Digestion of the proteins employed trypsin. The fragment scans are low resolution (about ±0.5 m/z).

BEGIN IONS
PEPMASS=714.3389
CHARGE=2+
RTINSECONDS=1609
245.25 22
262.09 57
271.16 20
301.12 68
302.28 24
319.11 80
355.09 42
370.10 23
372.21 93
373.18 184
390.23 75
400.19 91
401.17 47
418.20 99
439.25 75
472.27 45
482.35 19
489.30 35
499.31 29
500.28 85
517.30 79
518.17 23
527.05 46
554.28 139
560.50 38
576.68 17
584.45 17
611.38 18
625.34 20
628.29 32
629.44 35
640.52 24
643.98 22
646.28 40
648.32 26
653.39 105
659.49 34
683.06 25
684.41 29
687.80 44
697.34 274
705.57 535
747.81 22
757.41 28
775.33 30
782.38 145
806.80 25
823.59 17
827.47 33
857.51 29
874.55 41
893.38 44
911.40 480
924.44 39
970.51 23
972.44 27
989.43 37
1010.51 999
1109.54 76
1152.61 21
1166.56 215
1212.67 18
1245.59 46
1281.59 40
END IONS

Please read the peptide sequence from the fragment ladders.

The precursor ion at m/z 714.3389 carries charge 2+, so its neutral mass is 1426.663 Da.

y-ion series, C-terminus onward, starting at 19.018 (water plus a proton):
y ion 439.25: +420.23 = a stretch that the mass alone does not identify
y ion 554.28: +115.03 = D
y ion 653.39: +99.11 = V
y ion 782.38: +128.99 = E
y ion 911.40: +129.02 = E
y ion 1010.51: +99.11 = V
y ion 1109.54: +99.03 = V
y ion 1166.56: +57.02 = G
Step from the final y ion to the whole peptide (MH+): 261.11 = a mass that would fit F + N, or M(+15.99) + N

b fragments, read from the N-terminus, starting with one proton (1.007):
b2 262.09: +261.08 = a mass that would fit F + N, or M(+15.99) + N
b3 319.11: +57.02 = G
b4 418.20: +99.09 = V
b5 517.30: +99.10 = V
b6 646.28: +128.98 = E
b7 775.33: +129.05 = E
b8 874.55: +99.22 = V
b9 989.43: +114.88 = D
b10 1152.61: +163.18 = Y
b11 1281.59: +128.98 = E
From the last b ion to the whole peptide (MH+, less water): 128.07 = K/Q

Sequence with mass gaps: [261.08 Da]GVVEEVDYE(K/Q).

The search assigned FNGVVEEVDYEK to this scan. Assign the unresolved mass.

261.08 = FN (calculated 261.111)
The peptide's calculated mass is 1426.662 Da.

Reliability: 0.99
Fragment assignments:
* 262.09 = b2
* 301.12 = b3-H2O
* 319.11 = b3
* 390.23 = a4
* 400.19 = b4-H2O
* 418.20 = b4
* 439.25 = y3
* 489.30 = a5
* 499.31 = b5-H2O
* 500.28 = b5-NH3
* 517.30 = b5
* 518.17 = b5 13C
* 554.28 = y4
* 628.29 = b6-H2O
* 629.44 = b6-NH3
* 646.28 = b6
* 653.39 = y5
* 705.57 = parent-H2O^2
* 757.41 = b7-H2O
* 775.33 = b7
* 782.38 = y6
* 857.51 = b8-NH3
* 874.55 = b8
* 893.38 = y7-H2O
* 911.40 = y7
* 972.44 = b9-NH3
* 989.43 = b9
* 1010.51 = y8
* 1109.54 = y9
* 1152.61 = b10
* 1166.56 = y10
* 1281.59 = b11